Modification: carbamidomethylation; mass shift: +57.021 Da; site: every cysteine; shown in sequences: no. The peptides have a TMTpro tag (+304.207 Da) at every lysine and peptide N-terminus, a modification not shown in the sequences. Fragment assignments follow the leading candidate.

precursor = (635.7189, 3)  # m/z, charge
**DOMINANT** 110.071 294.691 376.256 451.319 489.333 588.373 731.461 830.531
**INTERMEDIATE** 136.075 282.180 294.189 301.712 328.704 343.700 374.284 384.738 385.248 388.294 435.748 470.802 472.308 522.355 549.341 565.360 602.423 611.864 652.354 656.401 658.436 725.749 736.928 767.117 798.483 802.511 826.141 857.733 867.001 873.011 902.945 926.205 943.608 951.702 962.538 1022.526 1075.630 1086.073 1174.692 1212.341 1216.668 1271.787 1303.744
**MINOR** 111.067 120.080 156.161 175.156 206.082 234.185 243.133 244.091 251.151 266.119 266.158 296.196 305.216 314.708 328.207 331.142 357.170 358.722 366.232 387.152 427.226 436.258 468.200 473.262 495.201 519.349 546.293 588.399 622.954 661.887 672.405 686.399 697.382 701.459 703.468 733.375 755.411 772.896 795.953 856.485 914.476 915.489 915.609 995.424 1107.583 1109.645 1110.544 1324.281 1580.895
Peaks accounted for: 451.319 [y1], 588.373 [y2], 294.691 [y2(2+)], 701.459 [y3], 802.511 [y4], 962.538 [y5], 1075.630 [y6], 1174.692 [y7], 1303.744 [y8], 376.256 [b1], 489.333 [b2], 602.423 [b3], 731.461 [b4], 830.531 [b5], 943.608 [b6], 473.262 [y5-NH3(2+)], 703.468 [a4], 243.133 [internal-LE], 251.151 [internal-LH], 110.071 [imm. H], 305.216 [cleaved tag]
Proposed sequence: ALLEVICTLHK
Assignment confidence: 99%
Precursor error: -3.4 ppm
Matched intensity: 43%
Bonds covered: 10 of 10
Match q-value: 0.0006

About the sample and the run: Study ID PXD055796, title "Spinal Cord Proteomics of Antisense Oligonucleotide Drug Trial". Source organism: Homo sapiens. Recorded for this sample: run type: fraction series; material: spinal cord tissue; extract: high-pH reversed-phase peptide fraction; fraction: 43. The peptides result from digestion with trypsin. Fragmentation by HCD; spectra measured on Orbitrap Astral.